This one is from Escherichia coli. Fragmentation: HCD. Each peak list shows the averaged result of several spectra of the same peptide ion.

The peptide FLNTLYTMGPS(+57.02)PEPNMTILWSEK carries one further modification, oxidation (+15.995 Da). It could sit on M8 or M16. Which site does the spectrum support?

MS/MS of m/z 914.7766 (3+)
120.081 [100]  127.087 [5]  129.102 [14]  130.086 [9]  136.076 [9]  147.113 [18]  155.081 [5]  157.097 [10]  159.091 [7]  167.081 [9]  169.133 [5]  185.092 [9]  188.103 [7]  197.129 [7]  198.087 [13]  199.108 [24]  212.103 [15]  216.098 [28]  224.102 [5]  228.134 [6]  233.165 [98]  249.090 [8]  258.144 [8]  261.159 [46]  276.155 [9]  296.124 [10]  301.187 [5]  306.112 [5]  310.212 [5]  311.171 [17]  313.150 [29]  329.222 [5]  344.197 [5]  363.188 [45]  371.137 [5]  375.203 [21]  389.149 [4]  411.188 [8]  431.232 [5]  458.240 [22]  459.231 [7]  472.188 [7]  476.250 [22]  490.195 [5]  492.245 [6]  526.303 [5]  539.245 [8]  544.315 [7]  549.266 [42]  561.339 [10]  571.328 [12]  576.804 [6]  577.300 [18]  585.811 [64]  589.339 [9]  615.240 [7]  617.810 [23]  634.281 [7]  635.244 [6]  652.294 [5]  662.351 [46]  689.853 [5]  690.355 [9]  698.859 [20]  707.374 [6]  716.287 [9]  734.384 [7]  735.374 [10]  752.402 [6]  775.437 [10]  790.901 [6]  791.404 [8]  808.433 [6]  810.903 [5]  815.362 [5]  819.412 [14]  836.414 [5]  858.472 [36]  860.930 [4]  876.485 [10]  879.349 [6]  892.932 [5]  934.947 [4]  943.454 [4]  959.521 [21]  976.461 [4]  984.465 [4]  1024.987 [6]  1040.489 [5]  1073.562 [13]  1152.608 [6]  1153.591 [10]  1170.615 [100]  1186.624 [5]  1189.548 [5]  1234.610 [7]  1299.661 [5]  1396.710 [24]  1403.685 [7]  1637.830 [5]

It is on M16, making the peptide FLNTLYTMGPS(+57.02)PEPNM(+15.99)TILWSEK. M16 fits y10++ at 617.810 and y10+ at 1234.610; the alternative, M8, fails to.

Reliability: 0.98
What each peak is: 147.113 is y1+; 276.155 is y2+; 363.188 is y3+; 549.266 is y4+; 662.351 is y5+; 775.437 is y6+; 876.485 is y7+; 1234.610 is y10+; 617.810 is y10++; 261.159 is b2+; 375.203 is b3+; 476.250 is b4+; 589.339 is b5+; 752.402 is b6+; 129.102 is y1-H2O+; 130.086 is y1-NH3+; 258.144 is y2-H2O+; 858.472 is y7-H2O+; 959.521 is y8-CH4SO+; 1073.562 is y9-CH4SO+; 1170.615 is y10-CH4SO+; 585.811 is y10-CH4SO++; 1299.661 is y11-CH4SO+; 1396.710 is y12-CH4SO+; 1637.830 is y14-CH4SO+; 458.240 is b4-H2O+; 571.328 is b5-H2O+; 734.384 is b6-H2O+; 735.374 is b6-NH3+; 836.414 is b7-NH3+; 233.165 is a2+; 561.339 is a5+; 127.087 is int(GP-CO); 155.081 is int(GP); 188.103 is int(NT-CO); 198.087 is int(NT-H2O); 212.103 is int(PN); 216.098 is int(NT); 228.134 is int(LN); 249.090 is int(M(+15.99)T); 492.245 is int(NTLY); 120.081 is imm F; 136.076 is imm Y; 159.091 is imm W